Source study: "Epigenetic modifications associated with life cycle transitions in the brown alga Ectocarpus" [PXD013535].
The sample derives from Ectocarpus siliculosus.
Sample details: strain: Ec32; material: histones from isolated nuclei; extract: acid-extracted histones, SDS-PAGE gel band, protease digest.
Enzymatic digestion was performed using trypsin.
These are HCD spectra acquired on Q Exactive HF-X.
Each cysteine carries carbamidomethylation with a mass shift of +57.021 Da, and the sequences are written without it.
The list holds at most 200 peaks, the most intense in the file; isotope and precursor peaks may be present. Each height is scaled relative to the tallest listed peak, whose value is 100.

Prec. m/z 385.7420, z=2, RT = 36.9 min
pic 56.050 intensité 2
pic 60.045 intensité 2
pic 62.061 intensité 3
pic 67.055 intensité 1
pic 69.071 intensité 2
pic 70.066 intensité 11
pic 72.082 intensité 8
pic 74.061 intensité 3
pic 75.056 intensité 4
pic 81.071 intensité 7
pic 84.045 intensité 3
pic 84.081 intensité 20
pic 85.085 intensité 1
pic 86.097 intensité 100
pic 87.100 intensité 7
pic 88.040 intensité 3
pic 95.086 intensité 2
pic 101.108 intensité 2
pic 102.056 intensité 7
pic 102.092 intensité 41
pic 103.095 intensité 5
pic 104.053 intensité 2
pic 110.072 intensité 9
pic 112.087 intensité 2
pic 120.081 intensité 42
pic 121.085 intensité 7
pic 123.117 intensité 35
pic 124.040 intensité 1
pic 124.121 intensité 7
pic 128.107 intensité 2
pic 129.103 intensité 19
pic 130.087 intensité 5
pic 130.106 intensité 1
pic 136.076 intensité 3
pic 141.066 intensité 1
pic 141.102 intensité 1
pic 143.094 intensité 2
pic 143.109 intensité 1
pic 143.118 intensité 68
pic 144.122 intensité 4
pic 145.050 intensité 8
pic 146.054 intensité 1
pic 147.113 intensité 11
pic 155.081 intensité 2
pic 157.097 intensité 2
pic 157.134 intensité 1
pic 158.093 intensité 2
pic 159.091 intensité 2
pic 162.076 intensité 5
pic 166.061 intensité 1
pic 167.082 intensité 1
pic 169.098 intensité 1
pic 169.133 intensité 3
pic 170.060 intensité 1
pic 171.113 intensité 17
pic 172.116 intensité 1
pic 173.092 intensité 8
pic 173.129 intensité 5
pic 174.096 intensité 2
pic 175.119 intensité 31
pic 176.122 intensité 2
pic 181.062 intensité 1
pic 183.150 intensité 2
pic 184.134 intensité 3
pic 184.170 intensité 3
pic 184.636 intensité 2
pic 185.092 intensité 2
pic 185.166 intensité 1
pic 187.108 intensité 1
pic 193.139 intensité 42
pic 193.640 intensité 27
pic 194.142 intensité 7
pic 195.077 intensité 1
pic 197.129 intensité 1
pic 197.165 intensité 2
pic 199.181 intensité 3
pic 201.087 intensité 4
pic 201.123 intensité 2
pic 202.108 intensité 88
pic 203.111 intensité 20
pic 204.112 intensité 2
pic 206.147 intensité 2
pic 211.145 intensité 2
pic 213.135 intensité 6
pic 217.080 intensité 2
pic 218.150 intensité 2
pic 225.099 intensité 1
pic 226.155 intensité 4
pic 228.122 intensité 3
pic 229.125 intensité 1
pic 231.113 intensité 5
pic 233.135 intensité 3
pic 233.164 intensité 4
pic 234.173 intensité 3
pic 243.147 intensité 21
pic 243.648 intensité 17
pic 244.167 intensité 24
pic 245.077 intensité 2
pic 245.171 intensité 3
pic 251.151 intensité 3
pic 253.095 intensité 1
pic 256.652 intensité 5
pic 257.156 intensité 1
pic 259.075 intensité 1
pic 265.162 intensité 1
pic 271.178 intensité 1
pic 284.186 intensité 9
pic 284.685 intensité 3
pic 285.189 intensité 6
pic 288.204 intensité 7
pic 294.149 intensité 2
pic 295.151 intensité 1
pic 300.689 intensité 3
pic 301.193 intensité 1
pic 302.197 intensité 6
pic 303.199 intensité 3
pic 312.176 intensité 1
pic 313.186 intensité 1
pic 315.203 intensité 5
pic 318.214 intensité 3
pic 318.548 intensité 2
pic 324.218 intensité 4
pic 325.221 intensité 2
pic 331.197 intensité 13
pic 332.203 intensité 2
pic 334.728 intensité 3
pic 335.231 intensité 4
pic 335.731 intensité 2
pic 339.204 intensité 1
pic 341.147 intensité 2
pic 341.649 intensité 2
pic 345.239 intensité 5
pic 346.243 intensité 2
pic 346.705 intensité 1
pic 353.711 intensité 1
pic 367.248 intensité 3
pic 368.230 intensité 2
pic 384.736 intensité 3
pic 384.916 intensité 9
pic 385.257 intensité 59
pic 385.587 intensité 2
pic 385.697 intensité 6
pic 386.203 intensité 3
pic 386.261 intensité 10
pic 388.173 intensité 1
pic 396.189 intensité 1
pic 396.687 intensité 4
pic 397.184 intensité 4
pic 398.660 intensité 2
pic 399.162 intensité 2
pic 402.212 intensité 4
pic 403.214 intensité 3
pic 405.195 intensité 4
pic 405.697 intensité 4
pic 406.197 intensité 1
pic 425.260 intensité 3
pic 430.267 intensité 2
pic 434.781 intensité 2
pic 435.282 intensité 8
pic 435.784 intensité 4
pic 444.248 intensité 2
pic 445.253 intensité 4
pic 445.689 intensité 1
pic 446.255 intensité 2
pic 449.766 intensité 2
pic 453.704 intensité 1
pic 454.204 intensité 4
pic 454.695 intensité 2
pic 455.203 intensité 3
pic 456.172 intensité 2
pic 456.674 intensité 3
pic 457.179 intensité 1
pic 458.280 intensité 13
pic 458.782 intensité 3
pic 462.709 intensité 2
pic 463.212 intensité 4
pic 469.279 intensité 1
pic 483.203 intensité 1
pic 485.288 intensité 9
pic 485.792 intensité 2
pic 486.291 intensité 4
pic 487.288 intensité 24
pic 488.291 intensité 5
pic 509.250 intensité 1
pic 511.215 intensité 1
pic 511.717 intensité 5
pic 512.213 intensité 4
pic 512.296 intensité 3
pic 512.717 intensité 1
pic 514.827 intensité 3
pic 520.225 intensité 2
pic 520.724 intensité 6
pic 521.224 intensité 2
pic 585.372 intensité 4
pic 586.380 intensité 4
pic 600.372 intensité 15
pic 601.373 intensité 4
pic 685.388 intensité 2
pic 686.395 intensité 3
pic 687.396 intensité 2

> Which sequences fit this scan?
GIIGVSPK
Assignment confidence: 0.95

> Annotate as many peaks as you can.
y1 147.113; y2 244.167; y3 331.197; y4 430.267; y5 487.288; y6 600.372; y6 2+ 300.689; b2 171.113; y1-H2O 129.103; y1-NH3 130.087; y2-H2O 226.155; y3-H2O 313.186; y5-H2O 469.279; a2 143.118; immonium S 60.045; immonium P 70.066; immonium V 72.082; immonium K-NH3 84.081; immonium L/I 86.097; immonium K 101.108; immonium K-NH3 13C 85.085; immonium L/I 13C 87.100; y1-H2O 13C 130.106; a2 13C 144.122; b2 13C 172.116; y2 13C 245.171; y6 2+ 13C 301.193; y3 13C 332.203; y5 13C 488.291; y6 13C 601.373

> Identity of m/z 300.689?
Ion y6 2+ is the peak at m/z 300.689: the last 6 residues (IGVSPK), charge 2+.

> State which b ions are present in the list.
b2.